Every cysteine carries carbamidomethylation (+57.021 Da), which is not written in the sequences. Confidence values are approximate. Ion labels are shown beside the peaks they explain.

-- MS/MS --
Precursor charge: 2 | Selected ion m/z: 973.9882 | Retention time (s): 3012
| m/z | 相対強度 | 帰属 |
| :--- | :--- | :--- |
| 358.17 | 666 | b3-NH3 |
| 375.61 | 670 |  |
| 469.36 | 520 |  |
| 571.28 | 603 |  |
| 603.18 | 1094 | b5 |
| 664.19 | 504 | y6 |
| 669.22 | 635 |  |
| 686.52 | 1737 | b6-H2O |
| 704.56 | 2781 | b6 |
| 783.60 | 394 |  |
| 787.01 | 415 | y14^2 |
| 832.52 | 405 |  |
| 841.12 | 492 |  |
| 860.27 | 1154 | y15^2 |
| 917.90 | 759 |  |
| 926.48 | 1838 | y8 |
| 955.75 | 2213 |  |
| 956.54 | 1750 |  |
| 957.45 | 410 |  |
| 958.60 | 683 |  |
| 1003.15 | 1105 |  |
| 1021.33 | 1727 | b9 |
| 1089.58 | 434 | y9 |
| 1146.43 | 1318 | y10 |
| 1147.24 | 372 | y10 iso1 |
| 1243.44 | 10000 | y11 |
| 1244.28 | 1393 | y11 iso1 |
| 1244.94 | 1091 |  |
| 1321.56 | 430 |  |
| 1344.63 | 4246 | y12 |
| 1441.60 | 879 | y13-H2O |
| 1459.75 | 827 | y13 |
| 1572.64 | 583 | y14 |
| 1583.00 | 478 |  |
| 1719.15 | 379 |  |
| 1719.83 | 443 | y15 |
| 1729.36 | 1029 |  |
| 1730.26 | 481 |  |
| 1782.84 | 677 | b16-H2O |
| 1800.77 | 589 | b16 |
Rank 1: INFLDTPGYFDFVAEAK (90%)
PTMs: none | Molecular formula: C93H131N19O27 | Calculated mass: 1945.9462 Da | Error: +8.0 ppm | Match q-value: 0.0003 | Protein match: Elongation factor G (fusA_1, A0A136WF04) | Location: 76-92 | Residues whose order the peaks leave open: I1-N2, F10-D11, F12-A16

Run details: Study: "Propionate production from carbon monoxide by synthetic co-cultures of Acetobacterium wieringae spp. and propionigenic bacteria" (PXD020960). Species in the dataset: Acetobacterium wieringae and Anaerotignum neopropionicum DSM 3847. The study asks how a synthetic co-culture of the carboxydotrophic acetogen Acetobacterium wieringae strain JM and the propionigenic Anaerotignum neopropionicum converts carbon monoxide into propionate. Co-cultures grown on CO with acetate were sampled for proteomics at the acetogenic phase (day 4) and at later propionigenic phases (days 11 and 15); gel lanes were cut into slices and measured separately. The sample: strain: Acetobacterium wieringae strain JM + Anaerotignum neopropionicum DSM 3847; material: cell pellet; treatment: carbon monoxide with 20 mM acetate; medium: basal medium with 1 mM formate, 0.1 g/L yeast extract, 20 mM acetate, CO/N2/CO2 (50:30:20) headspace; time: day 4; extract: SDS lysate, in-gel trypsin digest; fraction: gel slice 1. Digestion: trypsin. Instrument: LTQ Orbitrap (fragmentation by CID). MS2 resolution: low (0.5 m/z tolerance).